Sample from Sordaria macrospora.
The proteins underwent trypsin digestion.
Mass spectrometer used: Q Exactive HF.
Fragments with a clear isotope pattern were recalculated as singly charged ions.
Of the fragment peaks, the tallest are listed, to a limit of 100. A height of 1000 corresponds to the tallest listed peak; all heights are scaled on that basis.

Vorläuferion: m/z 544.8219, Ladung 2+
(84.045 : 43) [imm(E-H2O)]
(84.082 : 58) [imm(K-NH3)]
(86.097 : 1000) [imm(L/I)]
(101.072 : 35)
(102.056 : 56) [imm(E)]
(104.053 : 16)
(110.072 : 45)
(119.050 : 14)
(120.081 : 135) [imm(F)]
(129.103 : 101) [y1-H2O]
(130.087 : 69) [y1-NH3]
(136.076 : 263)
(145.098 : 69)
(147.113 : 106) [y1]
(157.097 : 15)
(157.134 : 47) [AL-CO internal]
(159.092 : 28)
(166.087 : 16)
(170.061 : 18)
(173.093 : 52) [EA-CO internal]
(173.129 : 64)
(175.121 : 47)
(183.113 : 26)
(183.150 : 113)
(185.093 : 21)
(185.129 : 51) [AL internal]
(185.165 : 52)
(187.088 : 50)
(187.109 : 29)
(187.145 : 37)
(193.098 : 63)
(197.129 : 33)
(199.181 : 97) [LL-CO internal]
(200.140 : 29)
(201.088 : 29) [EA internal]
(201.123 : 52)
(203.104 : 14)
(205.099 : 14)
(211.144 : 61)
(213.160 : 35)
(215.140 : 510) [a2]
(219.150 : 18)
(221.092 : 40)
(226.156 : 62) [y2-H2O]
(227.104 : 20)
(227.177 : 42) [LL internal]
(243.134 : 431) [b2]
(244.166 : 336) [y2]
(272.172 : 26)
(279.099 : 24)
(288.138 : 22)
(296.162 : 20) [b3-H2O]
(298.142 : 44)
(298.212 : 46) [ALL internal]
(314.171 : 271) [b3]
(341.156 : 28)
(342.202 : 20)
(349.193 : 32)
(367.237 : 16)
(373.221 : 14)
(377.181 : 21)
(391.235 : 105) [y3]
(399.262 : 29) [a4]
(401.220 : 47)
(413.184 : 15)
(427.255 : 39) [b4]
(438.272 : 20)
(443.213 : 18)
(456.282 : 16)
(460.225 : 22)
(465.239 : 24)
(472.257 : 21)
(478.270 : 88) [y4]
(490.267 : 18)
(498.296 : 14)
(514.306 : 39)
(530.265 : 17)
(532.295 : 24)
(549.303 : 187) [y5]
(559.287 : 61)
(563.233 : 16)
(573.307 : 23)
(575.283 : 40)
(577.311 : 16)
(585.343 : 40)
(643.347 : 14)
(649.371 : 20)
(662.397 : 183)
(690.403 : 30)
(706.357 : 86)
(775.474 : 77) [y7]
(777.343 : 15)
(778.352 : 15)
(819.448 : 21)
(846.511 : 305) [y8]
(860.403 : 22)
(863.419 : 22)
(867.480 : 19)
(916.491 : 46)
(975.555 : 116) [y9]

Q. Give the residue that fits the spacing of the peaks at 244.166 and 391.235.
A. A residue mass of 147.068, that of phenylalanine (F), matches the observed gap of 147.069.

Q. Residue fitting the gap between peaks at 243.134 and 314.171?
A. The difference is 71.037, which corresponds to alanine (A), residue mass 71.037.

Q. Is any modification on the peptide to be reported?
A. None.

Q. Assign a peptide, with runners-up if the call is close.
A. IEALLASFPK, probability 0.99

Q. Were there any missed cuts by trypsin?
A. Missed cleavages: none.

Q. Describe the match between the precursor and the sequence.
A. Calculation gives m/z 544.8211, hence an error of +1.4 ppm.

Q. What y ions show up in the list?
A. y1, y2, y3, y4, y5, y7, y8 and y9.